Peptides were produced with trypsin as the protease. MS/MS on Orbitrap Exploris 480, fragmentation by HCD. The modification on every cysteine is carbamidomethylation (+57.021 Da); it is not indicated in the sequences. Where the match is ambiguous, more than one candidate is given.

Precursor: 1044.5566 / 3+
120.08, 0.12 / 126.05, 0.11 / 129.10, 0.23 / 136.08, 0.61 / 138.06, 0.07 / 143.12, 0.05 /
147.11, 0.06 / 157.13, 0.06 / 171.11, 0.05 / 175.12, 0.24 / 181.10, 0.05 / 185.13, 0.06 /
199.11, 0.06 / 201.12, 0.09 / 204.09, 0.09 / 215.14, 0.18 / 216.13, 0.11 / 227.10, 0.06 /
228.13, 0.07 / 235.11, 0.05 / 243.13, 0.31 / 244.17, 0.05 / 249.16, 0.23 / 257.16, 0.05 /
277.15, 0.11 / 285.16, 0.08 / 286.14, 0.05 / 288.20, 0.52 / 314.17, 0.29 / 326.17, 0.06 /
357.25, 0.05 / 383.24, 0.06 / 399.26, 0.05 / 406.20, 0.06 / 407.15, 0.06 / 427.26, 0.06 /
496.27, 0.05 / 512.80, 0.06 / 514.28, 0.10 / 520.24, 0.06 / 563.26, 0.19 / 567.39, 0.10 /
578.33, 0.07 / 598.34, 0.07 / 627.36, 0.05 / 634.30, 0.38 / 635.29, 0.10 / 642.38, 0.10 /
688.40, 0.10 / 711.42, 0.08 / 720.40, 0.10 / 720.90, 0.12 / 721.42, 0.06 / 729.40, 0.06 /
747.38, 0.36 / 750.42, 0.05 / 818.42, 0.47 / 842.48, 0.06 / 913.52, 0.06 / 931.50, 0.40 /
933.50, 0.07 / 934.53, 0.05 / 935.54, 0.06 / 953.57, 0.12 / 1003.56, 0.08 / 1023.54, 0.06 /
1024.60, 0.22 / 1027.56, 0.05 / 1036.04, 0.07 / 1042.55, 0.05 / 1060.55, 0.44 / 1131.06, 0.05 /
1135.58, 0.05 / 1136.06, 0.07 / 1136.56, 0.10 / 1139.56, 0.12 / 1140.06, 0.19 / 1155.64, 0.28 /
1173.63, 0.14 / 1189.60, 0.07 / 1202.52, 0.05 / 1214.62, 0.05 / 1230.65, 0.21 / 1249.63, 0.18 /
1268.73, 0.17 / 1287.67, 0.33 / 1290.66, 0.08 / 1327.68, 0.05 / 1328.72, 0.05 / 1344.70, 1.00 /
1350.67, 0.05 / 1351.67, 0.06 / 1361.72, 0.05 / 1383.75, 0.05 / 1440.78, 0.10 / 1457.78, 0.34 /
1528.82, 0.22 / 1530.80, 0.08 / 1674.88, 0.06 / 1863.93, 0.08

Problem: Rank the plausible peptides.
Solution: IEALSKPTIAMIN(deam)GYALGGGLELALACDIR (confidence 98%)

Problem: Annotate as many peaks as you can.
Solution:
| m/z | ion |
|---|---|
| 136.08 | Y immonium |
| 143.12 | LG-CO internal |
| 157.13 | AL-CO internal |
| 171.11 | LG internal |
| 175.12 | y1+ |
| 181.10 | PT-H2O internal |
| 185.13 | AL internal |
| 199.11 | PT internal |
| 201.12 | LS internal |
| 215.14 | a2+ |
| 216.13 | SK internal |
| 228.13 | LGG internal |
| 235.11 | YA internal |
| 243.13 | b2+ |
| 285.16 | LGGG internal |
| 286.14 | IN(deam)G internal |
| 288.20 | y2+ |
| 314.17 | b3+ |
| 399.26 | a4+ |
| 427.26 | b4+ |
| 512.80 | b10++ |
| 563.26 | y4+ |
| 578.33 | b11++ |
| 627.36 | PTIAMI internal |
| 634.30 | y5+ |
| 642.38 | b6+ |
| 720.90 | b14++ |
| 729.40 | y14++ |
| 747.38 | y6+ |
| 818.42 | y7+ |
| 931.50 | y8+ |
| 953.57 | b9+ |
| 1024.60 | b10+ |
| 1060.55 | y9+ |
| 1155.64 | b11+ |
| 1173.63 | y10+ |
| 1230.65 | y11+ |
| 1268.73 | b12+ |
| 1287.67 | y12+ |
| 1344.70 | y13+ |
| 1383.75 | b13+ |
| 1440.78 | b14+ |
| 1457.78 | y14+ |
| 1528.82 | y15+ |
| 1674.88 | b16+ |
| 1863.93 | y18+ |

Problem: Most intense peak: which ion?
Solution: m/z 1344.70 is due to y13+, that is, the last 13 residues (GGGLELALACDIR), charge 1+.

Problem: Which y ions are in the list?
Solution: y1, y2, y4, y5, y6, y7, y8, y9, y10, y11, y12, y13, y14, y15 and y18.

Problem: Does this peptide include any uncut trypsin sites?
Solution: It has none.